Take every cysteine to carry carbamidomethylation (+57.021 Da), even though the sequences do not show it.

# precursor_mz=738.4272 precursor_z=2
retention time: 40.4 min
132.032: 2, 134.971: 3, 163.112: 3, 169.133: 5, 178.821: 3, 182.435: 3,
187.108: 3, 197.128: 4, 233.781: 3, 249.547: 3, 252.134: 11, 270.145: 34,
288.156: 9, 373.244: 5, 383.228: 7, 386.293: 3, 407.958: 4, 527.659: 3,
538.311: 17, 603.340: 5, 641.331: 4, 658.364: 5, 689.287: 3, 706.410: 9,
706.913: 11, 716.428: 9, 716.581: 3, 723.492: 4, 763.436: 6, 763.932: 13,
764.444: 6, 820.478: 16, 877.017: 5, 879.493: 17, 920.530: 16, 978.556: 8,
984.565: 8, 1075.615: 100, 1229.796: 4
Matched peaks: {"y7": 716.428, "y8": 879.493, "y9": 978.556, "y10": 1075.615, "y10++": 538.311, "b2": 187.108, "b3": 288.156, "b3-H2O": 270.145, "b4-H2O": 383.228, "int(PV-CO)": 169.133, "int(PV)": 197.128}
Hits:
1. VSTLPVYLNALTGK [confident, 99%]
PTMs: none | Explained intensity: 57% | Backbone bonds with an ion: 6 of 13 | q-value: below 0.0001 | Measured neutral mass: 1474.840 Da | Peptide ends: one end was not made by the enzyme

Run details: The sample is from Ferrimicrobium acidiphilum DSM 19497. The sample: strain: DSM 19497; material: cells. The enzyme used for digestion was trypsin. Acquisition details: instrument Orbitrap Fusion, fragmentation HCD.